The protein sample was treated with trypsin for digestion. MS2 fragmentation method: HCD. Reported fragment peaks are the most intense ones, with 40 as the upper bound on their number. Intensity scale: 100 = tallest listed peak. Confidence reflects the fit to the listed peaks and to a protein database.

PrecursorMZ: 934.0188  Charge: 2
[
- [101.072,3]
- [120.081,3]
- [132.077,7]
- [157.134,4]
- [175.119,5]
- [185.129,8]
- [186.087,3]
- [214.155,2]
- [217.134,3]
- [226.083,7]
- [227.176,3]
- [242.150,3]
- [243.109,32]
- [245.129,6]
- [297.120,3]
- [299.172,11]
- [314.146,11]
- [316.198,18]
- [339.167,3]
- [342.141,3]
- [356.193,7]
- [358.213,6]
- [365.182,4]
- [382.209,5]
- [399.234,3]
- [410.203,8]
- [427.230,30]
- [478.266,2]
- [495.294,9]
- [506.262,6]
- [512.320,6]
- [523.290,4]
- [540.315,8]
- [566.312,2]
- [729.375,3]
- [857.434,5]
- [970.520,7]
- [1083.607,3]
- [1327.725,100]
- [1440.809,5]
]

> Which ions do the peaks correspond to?
175.119 = y1 +R | 566.312 = y4 +FML | 729.375 = y5 +Y | 857.434 = y6 +Q | 970.520 = y7 +I | 1083.607 = y8 +I | 1327.725 = y10 +PF | 1440.809 = y11 +I | 185.129 = b2 +LA | 299.172 = b3 +N | 427.230 = b4 +Q | 540.315 = b5 +I | 410.203 = b4-NH3 | 523.290 = b5-NH3 | 157.134 = a2 | 399.234 = a4 | 512.320 = a5 | 186.087 = internal AN | 214.155 = internal QI-CO | 217.134 = internal PF-CO | 227.176 = internal II | 242.150 = internal QI | 243.109 = internal NQ | 245.129 = internal PF | 314.146 = internal ANQ | 356.193 = internal NQI | 358.213 = internal IPF | 101.072 = imm(Q) | 120.081 = imm(F)

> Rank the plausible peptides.
* LANQIPFIIQYFMLR (prob. 99%)

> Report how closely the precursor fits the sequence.
m/z calculated: 934.0186. Resulting error: +0.2 ppm.